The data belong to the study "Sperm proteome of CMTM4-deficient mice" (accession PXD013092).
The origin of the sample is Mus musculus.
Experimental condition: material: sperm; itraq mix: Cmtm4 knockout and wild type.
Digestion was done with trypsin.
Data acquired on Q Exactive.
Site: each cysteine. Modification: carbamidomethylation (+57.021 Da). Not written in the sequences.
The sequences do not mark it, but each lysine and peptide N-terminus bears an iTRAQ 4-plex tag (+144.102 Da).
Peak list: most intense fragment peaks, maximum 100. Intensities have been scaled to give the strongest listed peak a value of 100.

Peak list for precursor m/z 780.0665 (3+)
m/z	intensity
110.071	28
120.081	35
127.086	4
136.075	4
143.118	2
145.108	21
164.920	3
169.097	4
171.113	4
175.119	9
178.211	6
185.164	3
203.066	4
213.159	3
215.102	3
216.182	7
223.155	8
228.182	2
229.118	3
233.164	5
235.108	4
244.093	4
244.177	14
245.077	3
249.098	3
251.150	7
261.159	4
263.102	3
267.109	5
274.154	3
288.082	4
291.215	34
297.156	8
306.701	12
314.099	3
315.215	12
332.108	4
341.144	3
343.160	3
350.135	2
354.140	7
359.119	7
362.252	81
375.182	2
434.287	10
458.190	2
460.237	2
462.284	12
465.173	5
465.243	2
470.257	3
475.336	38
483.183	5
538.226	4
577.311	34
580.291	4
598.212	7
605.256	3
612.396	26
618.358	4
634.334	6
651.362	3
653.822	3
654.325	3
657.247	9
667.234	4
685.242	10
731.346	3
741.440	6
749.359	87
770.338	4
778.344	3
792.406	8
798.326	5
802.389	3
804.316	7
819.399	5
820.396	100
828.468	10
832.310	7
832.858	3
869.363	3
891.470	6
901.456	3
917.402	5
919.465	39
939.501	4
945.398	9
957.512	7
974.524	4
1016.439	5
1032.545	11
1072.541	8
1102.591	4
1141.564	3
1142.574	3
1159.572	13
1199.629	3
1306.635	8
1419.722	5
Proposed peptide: VAFDGDAVLFSDESEHIAK 99%
PTMs: only the fixed ones | Molecular formula: C99[13C]6H160N24[15N]2O34 | Calculated monoisotopic mass: 2337.1732 Da | Cleavages seen: 18 of 18 | Organism: Mus musculus | Measured neutral mass: 2337.178 Da | Order not fixed by the main ion series: none
What each peak is:
820.396  b7
749.359  b6
362.252  y2
919.465  b8
475.336  y3
120.081  F immonium
577.311  b4
291.215  y1
110.071  H immonium
612.396  y4
145.108  intact tag
244.177  b1
1159.572  y9
315.215  b2
462.284  b3
306.701  y4²⁺
1032.545  b9
434.287  a3
828.468  y6
1306.635  y10
223.155  internal HI-CO
1072.541  y8
792.406  a7
216.182  a1
354.140  internal SEH
359.119  internal DGDA
957.512  y7
251.150  internal HI
891.470  a8
634.334  b5
741.440  y5
233.164  internal LF-CO
483.183  internal ESEH
267.109  internal EH
1419.722  y11
332.108  internal SDE
203.066  internal SD
244.093  internal GDA
288.082  internal DGD
235.108  internal FS
939.501  y7-H2O
580.291  y9²⁺
171.113  internal AV
261.159  internal LF
731.346  b6-H2O
654.325  y10²⁺ iso1
1142.574  y9-H2O iso1
249.098  internal EH-H2O
263.102  internal FD
213.159  internal VL
185.164  internal VL-CO
343.160  internal GDAV
1141.564  y9-H2O
802.389  b7-H2O
470.257  y7-H2O²⁺
245.077  internal DE
653.822  y10²⁺
314.099  internal SDE-H2O
901.456  b8-H2O
350.135  internal FSD
143.118  internal AV-CO